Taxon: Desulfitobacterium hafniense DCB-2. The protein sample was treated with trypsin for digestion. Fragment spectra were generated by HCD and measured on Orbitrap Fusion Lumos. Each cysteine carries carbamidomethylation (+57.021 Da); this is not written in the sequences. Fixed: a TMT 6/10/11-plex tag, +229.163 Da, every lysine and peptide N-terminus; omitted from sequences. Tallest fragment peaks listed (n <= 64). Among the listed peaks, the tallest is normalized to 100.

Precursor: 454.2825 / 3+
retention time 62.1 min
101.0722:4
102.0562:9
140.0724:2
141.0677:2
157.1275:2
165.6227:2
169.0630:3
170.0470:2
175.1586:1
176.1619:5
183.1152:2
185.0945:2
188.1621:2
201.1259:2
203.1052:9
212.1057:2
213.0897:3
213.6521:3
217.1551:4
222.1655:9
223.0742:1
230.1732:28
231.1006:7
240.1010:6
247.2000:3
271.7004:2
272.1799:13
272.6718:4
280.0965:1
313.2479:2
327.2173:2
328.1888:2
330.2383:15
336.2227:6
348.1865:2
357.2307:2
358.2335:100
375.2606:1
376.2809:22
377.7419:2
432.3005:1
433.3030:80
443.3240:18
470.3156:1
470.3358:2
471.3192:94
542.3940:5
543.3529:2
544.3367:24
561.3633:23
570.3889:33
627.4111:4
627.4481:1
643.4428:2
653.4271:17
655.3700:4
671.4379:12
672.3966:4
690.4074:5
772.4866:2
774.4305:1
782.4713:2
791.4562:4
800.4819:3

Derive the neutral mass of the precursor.
1359.826 Da [(m/z − 1.00728) × 3].

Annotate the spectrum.
imm Q 101.0722; imm E 102.0562; int VT-H2O 183.1152; int VT 201.1259; int TE-CO 203.1052; int TE-H2O 213.0897; y2++ 217.1551; cleaved tag 230.1732; int TE 231.1006; y3-NH3++ 272.6718; a1 330.2383; b1 358.2335; y1 376.2809; y2 433.3030; a2 443.3240; b2 471.3192; a3 542.3940; y3-H2O 543.3529; y3-NH3 544.3367; y3 561.3633; b3 570.3889; a4 643.4428; b4-H2O 653.4271; b4 671.4379; y4-H2O 672.3966; y4 690.4074; a5 772.4866; y5-NH3 774.4305; b5-H2O 782.4713; y5 791.4562; b5 800.4819

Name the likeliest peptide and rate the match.
QIVTEQGK [99%]

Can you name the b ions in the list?
b1, b2, b3, b4 and b5.

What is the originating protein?
YlqD protein (Dhaf_0734, B8FW12), residues 14 to 21.

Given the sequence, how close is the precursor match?
Since the calculated m/z is 454.2782, the error works out to +9.5 ppm.